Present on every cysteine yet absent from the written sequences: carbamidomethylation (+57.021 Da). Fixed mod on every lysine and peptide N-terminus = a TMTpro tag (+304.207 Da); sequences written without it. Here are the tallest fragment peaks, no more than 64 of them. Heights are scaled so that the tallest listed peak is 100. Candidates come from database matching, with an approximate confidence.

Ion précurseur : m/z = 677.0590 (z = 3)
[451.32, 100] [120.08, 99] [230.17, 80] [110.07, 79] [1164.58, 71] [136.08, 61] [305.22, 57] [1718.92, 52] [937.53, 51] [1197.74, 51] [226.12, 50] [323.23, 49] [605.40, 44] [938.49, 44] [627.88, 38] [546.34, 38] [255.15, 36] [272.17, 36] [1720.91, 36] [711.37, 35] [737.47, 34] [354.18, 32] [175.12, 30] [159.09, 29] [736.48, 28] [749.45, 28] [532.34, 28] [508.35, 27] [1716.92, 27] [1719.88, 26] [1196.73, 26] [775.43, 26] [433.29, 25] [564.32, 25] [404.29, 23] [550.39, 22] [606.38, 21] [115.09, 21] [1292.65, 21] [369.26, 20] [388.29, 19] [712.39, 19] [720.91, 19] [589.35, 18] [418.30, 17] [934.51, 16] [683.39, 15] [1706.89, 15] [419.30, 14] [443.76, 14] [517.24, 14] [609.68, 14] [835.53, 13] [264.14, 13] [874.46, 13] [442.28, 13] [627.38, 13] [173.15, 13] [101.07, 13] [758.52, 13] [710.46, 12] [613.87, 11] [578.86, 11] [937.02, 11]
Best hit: KQPEYWFAVPR (very strong)
Modified residues: only the fixed ones
Molecular formula: C85[13C]14H147N19[15N]4O22
Theoretical neutral mass: 2028.1442 Da
Precursor error: +5.4 ppm
Bonds covered: 8 of 10
Protein: Nuclear receptor coactivator 7 (Ncoa7, Q6DFV7)
Location: 686-696
Fragment assignments: imm Q 101.07; imm F 120.08; imm Y 136.08; imm W 159.09; y1+ 175.12; y2-NH3+ 255.15; y2+ 272.17; tag ion 305.22; b1++ 369.26; b2++ 433.29; y4+ 442.28; b4++ 546.34; y5+ 589.35; b5++ 627.88; b6-NH3++ 712.39; b6++ 720.91; y6+ 775.43; y7+ 938.49; y9+ 1164.58; y10+ 1292.65

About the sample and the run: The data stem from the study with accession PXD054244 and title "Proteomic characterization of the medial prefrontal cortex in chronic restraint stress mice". The sample was taken from Mus musculus. Sample details: material: medial prefrontal cortex. The proteins had been digested by trypsin. Spectrometer: Orbitrap Fusion Lumos.